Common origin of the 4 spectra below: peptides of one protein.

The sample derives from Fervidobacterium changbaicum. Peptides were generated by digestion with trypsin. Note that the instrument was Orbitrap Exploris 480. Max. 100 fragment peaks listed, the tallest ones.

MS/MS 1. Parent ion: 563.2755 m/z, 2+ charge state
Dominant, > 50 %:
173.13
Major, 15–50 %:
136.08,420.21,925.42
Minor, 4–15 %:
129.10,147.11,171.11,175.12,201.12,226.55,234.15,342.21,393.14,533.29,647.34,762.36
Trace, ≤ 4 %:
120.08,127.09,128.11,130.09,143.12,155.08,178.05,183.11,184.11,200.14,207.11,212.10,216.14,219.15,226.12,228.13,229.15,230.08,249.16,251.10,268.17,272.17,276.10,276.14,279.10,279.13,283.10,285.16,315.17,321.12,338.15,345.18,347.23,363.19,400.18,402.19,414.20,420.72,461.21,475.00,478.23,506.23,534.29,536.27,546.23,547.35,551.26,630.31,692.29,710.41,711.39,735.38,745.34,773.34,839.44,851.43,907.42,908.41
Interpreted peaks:
y(1) 147.11
y(2) 234.15
y(3) 363.19
y(4) 420.21
y(5) 533.29
y(6) 647.34
y(7) 762.36
y(8) 925.42
b(2) 201.12
y(1)-18 129.10
y(1)-17 130.09
y(2)-18 216.14
y(3)-18 345.18
y(4)-18 402.19
y(6)-17 630.31
y(6)-18^2 315.17
y(8)-18 907.42
y(8)-17 908.41
b(2)-18 183.11
b(4)-18 461.21
b(7)-18 745.34
a(2) 173.13
IG-28 internal 143.12
IG internal 171.11
NI-28 internal 200.14
NI internal 228.13
DN internal 230.08
YD-28 internal 251.10
YD internal 279.10
NIG internal 285.16
YDN internal 393.14
DNIG internal 400.18
NIGE internal 414.20
IYDN internal 506.23
imm(Y) 136.08
Sequence: SIYDNIGESK
Assignment confidence: high

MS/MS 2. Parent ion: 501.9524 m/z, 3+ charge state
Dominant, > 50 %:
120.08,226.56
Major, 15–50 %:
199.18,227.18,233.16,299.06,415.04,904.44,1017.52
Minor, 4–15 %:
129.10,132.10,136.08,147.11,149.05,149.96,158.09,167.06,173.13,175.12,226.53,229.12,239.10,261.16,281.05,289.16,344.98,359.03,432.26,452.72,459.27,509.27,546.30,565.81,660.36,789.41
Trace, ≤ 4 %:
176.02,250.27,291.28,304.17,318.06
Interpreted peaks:
y(1) 175.12
y(2) 304.17
y(3) 432.26
y(5) 660.36
y(6) 789.41
y(7) 904.44
y(7)^2 452.72
y(8) 1017.52
y(8)^2 509.27
y(9)^2 565.81
b(2) 261.16
y(1)-17 158.09
a(2) 233.16
imm(F) 120.08
Sequence: FLLIIDELDKER
Assignment confidence: high

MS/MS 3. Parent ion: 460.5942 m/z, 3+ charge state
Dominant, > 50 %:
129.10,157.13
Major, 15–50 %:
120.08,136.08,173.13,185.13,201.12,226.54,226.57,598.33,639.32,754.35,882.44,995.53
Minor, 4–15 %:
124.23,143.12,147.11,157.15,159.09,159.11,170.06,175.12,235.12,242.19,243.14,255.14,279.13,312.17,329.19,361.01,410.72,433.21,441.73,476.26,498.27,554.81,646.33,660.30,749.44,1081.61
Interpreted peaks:
y(1) 175.12
y(3) 329.19
y(4) 476.26
y(5) 639.32
y(6) 754.35
y(7) 882.44
y(7)^2 441.73
y(8) 995.53
y(8)^2 498.27
y(10)^2 598.33
b(2) 185.13
b(10)^2 554.81
y(2)-17 255.14
y(3)-17 312.17
y(7)-17^2 433.21
a(2) 157.13
IS-28 internal 173.13
IS internal 201.12
imm(F) 120.08
imm(Y) 136.08
Sequence: AISLLKDYFGPR
Assignment confidence: high

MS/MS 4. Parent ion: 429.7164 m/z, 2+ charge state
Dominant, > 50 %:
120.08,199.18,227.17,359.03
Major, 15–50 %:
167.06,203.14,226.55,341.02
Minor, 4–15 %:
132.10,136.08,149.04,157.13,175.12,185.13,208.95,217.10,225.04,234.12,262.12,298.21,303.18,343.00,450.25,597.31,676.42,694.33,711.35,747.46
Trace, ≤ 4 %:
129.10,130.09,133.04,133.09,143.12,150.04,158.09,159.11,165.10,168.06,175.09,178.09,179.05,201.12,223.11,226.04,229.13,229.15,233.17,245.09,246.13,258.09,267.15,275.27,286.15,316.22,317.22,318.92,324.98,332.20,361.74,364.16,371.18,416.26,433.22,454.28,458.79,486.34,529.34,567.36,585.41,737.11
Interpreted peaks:
y(1) 175.12
y(3) 303.18
y(4) 450.25
y(5) 597.31
y(6) 711.35
b(2) 262.12
y(1)-17 158.09
y(2)-17 229.13
y(3)-17 286.15
y(4)-17 433.22
y(6)-17 694.33
b(2)-17 245.09
a(2) 234.12
imm(F) 120.08
Sequence: FNFFGAR
Assignment confidence: high

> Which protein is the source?
ATPase (CBS1_08875, A0ABX5QVJ1).

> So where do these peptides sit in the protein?
FNFFGAR (147-153), FLLIIDELDKER (170-181), SIYDNIGESK (287-296), AISLLKDYFGPR (326-337).

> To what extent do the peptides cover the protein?
The peptides include 41 of the 385 residues of the protein (11%).